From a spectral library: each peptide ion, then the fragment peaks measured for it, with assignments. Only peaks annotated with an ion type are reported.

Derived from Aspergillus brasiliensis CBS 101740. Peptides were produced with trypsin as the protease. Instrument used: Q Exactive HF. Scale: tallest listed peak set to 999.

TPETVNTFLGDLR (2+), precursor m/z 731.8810
102.055	315	imm(E)
120.081	428	imm(F)
171.113	461	a2
175.118	523	y1
199.107	499	b2
288.202	999	y2
328.148	397	b3
411.184	284	b4-H2O
681.353	470	y12++
935.492	919	y8
Estimated confidence: very strong

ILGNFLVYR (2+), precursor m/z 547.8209
86.097	999	imm(L/I)
120.081	211	imm(F)
136.075	171	imm(Y)
175.119	224	y1
199.180	265	a2
227.173	81	b2
437.251	66	y3
550.332	73	y4
811.437	63	y6
868.466	446	y7
981.550	122	y8
Estimated confidence: very strong

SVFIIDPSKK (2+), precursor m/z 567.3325
84.081	82	imm(K-NH3)
86.097	366	imm(L/I)
120.081	535	imm(F)
129.102	154	y1-H2O
130.086	48	y1-NH3
147.113	78	y1
159.112	999	a2
187.107	510	b2
216.134	49	internal-SK
233.164	393	internal-FI-CO
261.159	196	internal-FI
275.207	65	y2
313.187	208	internal-PSK
334.176	301	b3
362.240	36	y3
441.279	52	y4-H2O
447.260	59	b4
459.293	746	y4
474.281	101	y8++
574.318	123	y5
687.404	507	y6
800.490	306	y7
947.556	369	y8
Estimated confidence: very strong